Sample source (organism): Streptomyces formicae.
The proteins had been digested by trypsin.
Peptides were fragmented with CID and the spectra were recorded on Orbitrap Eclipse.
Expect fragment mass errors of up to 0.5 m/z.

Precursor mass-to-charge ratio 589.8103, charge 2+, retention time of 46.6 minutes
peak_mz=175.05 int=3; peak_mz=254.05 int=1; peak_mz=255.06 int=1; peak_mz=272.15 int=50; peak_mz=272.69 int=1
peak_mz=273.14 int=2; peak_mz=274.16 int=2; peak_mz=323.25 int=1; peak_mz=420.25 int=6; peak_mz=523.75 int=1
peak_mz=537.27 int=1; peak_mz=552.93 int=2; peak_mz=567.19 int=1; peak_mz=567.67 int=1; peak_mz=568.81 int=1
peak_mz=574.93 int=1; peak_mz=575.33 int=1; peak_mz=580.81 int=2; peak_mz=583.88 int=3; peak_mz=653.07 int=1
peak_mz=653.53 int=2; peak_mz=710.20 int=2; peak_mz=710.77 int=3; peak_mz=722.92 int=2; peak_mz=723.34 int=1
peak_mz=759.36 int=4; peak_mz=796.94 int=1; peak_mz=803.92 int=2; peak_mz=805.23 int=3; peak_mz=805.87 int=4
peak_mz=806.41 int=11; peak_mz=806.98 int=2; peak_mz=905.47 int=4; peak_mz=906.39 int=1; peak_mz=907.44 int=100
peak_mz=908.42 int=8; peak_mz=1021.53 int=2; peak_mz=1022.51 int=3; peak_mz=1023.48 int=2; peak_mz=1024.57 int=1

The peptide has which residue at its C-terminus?
Arginine, written R.

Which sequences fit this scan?
* [+304.2071]-DFPQDPR 0.85

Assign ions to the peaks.
907.44  b5
272.15  y2
908.42  b5 iso1
420.25  b1
759.36  y6
175.05  y1
580.81  precursor-H2O++

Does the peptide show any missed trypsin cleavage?
Count: 0.

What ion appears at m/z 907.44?
mz=907.44; ion=b5; description=the first 5 residues (DFPQD), charge 1+

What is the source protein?
Pyruvate, phosphate dikinase (KY5_2558, A0A291Q7S1), residues 207 to 213; it is shared, with other genes numbering 1.